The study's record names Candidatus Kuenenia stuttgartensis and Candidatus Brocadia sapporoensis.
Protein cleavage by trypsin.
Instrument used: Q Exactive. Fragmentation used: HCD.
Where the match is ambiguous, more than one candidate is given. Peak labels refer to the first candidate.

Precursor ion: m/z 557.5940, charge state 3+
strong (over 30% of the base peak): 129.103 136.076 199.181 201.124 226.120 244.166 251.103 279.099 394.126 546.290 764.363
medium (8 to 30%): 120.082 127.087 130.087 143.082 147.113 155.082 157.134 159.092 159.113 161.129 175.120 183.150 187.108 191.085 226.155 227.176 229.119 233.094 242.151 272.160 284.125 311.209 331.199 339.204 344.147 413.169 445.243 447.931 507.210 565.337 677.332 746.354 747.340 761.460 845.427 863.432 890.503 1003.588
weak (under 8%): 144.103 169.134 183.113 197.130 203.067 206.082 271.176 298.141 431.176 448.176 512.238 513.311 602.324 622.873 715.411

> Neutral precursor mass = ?
Using (m/z − 1.00728) × 3, the mass is 1669.760 Da.

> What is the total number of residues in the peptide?
15 residues.

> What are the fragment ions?
147.113 y1 | 244.166 y2 | 331.199 y3 | 445.243 y4 | 546.290 y5 | 677.332 y6 | 764.363 y7 | 863.432 y8 | 279.099 b2 | 394.126 b3 | 507.210 b4 | 129.103 y1-H2O | 130.087 y1-NH3 | 226.155 y2-H2O | 746.354 y7-H2O | 747.340 y7-NH3 | 845.427 y8-H2O | 251.103 a2 | 159.113 internal-SV-CO | 187.108 internal-SV | 201.124 internal-DI-CO | 203.067 internal-DS | 229.119 internal-DI | 344.147 internal-DID | 431.176 internal-DIDS | 136.076 Imm-Y

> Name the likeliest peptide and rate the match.
DYDIDSVVSMTNSPK (prob. 99%)

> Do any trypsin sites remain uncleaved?
None present.